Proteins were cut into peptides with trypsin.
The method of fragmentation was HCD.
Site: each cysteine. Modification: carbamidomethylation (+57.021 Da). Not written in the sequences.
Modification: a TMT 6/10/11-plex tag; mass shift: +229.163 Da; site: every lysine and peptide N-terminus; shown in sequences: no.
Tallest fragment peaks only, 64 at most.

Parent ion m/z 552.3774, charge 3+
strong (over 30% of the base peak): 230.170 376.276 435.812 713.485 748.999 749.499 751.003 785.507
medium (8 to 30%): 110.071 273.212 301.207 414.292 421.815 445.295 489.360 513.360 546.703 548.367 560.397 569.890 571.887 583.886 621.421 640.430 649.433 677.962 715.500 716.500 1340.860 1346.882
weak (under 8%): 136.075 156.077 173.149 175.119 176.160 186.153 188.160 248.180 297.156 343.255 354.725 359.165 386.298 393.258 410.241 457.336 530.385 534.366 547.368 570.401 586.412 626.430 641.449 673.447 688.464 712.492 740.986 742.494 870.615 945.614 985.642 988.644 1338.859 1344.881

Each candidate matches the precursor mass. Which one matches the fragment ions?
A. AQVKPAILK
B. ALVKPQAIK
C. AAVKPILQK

B. b and y ions that find a matching peak: 6 for A, 16 for B and 4 for C.

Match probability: 0.99
Fragment ions: 230.170 whole tag | 785.507 y5 | 435.812 b4++ | 376.276 y1 | 414.292 b2 | 513.360 b3 | 301.207 b1 | 583.886 b7++ | 677.962 y8++ | 571.887 y6++ | 548.367 b6++ | 560.397 y3 | 489.360 y2 | 621.421 y7++ | 640.430 b8++ | 546.703 p-NH3+++ | 273.212 a1 | 870.615 b4 | 393.258 y5++ | 297.156 internal PQA | 410.241 internal PQAI | 386.298 a2